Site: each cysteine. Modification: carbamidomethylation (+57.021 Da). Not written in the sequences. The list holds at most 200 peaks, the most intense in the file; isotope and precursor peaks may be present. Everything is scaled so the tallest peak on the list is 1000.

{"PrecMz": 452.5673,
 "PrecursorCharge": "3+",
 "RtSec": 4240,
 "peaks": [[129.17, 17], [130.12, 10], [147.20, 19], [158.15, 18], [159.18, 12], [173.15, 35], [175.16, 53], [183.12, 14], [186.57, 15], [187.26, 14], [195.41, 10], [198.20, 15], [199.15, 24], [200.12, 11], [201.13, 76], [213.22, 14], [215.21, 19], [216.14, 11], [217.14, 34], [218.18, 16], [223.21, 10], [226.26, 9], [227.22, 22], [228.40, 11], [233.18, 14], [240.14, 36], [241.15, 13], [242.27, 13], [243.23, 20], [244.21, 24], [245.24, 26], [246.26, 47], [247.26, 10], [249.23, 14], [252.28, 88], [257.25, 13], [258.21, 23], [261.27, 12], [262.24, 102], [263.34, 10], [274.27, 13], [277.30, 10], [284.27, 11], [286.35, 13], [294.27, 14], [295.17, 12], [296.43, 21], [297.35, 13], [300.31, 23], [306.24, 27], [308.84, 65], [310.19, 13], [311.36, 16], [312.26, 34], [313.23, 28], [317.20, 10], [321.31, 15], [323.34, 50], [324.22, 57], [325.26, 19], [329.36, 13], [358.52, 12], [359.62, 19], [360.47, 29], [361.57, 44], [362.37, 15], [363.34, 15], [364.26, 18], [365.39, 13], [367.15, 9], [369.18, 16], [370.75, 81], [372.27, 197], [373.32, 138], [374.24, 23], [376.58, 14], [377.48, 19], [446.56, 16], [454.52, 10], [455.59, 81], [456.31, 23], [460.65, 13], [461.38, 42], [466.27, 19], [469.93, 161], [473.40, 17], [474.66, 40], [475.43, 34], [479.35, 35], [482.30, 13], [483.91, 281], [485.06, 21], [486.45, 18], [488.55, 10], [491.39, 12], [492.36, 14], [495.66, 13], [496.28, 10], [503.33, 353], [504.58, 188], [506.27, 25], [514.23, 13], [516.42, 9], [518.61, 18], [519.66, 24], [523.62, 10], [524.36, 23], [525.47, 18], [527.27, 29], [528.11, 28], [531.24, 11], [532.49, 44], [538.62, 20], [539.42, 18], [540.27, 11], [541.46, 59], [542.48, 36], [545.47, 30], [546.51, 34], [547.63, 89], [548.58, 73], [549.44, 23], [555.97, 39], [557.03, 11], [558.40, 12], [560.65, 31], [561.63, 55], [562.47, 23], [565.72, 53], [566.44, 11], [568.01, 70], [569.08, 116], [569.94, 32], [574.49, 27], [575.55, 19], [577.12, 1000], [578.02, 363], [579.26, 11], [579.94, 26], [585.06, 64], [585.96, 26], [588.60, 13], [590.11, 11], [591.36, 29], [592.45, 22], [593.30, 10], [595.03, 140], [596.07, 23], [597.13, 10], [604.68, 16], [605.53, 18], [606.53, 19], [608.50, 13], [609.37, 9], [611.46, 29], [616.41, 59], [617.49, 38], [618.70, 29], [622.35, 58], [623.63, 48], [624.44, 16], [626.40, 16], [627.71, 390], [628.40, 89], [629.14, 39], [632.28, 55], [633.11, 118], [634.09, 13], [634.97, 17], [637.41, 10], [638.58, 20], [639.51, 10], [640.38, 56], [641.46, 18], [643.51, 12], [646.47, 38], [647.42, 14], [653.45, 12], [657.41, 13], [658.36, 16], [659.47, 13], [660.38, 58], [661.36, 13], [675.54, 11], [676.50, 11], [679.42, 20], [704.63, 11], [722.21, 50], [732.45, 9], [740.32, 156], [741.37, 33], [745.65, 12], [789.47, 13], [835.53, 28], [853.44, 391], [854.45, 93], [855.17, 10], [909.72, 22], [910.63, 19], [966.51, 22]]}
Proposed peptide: SGEHLSELIQSR
Match probability: 0.98
Modified residues: none; Elemental formula: C56H94N18O21; Theoretical neutral mass: 1354.6841 Da; Error: -3.0 ppm; Cleavages seen: 6 of 11; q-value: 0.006; Protein: Type I restriction enzyme endonuclease subunit (hsdR, Q6MH63); Protein positions: 400-411; Species: Bdellovibrio bacteriovorus
Assigned peaks:
- y1, 175.16
- y4^2, 252.28
- y2, 262.24
- b7^2, 370.75
- y3-H2O, 372.27
- b9^2, 483.91
- y4, 503.33
- b5, 524.36
- b10^2, 547.63
- y5, 616.41
- b7, 740.32
- b7+i, 741.37
- b8, 853.44
- b8+i, 854.45
- b9, 966.51

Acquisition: Experimental condition: organism: Bdellovibrio bacteriovorus; material: cells; extract: sucrose gradient top fraction (soluble cytosolic proteins); method: LTQ Orbitrap Velos, CID, 120 min stepped gradient. Digestion of the proteins employed trypsin. The experiment used CID for fragmentation. Fragment masses are of low resolution, good to about 0.5 m/z.